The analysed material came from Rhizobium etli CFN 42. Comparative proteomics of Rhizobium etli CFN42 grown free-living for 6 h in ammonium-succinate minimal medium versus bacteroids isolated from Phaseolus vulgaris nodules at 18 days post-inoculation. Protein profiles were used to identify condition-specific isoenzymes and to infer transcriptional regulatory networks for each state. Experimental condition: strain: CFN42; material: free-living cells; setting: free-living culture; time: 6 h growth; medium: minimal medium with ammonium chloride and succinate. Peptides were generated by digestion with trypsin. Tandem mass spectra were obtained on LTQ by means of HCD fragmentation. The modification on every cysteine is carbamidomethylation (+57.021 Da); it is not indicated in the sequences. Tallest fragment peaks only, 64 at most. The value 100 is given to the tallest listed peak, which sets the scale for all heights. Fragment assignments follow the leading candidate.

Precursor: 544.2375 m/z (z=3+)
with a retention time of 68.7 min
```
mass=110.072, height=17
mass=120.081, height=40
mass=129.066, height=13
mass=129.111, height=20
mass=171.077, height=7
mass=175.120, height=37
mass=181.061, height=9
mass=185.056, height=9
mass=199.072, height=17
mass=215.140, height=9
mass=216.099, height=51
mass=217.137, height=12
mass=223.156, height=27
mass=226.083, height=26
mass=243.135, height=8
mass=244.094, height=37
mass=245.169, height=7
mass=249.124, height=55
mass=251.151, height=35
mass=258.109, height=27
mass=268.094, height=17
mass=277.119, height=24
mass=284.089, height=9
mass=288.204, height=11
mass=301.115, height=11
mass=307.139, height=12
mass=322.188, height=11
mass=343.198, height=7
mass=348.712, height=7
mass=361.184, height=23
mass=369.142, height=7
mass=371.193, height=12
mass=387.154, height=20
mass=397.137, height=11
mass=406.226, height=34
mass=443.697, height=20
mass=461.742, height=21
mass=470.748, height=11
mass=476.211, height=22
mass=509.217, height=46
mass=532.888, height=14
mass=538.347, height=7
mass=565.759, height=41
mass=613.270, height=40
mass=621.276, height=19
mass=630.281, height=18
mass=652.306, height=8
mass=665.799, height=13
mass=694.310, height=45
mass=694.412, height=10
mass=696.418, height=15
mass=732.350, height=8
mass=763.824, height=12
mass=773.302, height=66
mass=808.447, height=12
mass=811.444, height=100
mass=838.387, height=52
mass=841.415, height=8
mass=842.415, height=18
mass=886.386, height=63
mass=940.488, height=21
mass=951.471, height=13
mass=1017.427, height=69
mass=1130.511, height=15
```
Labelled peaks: [(175.120, "y1 +R"), (361.184, "y3 +AD"), (476.211, "y4 +D"), (613.270, "y5 +H"), (307.139, "y5 2+"), (773.302, "y6 +C"), (387.154, "y6 2+"), (886.386, "y7 +L"), (443.697, "y7 2+"), (1017.427, "y8 +M"), (509.217, "y8 2+"), (1130.511, "y9 +I"), (565.759, "y9 2+"), (630.281, "y10 2+ +E"), (665.799, "y11 2+ +A"), (694.310, "y12 2+ +G"), (244.094, "b2 +NE"), (301.115, "b3 +G"), (621.276, "y10-H2O 2+"), (226.083, "b2-H2O"), (284.089, "b3-NH3"), (216.099, "a2"), (129.066, "GA internal"), (215.140, "EI-CO internal"), (243.135, "EI internal"), (258.109, "EGA internal"), (371.193, "GAEI internal"), (110.072, "imm(H)")]
Top candidate: NEGAEIMLCHDADR
Estimated probability: 99%
PTMs: only the fixed ones
Molecular formula: C64H103N21O25S2
Precursor mass error: +1.9 ppm
Cleavages seen: 11 of 13
Organism: Rhizobium etli
Neutral mass: 1629.691 Da
Residues the ladder does not order: N1-E2, A12-D13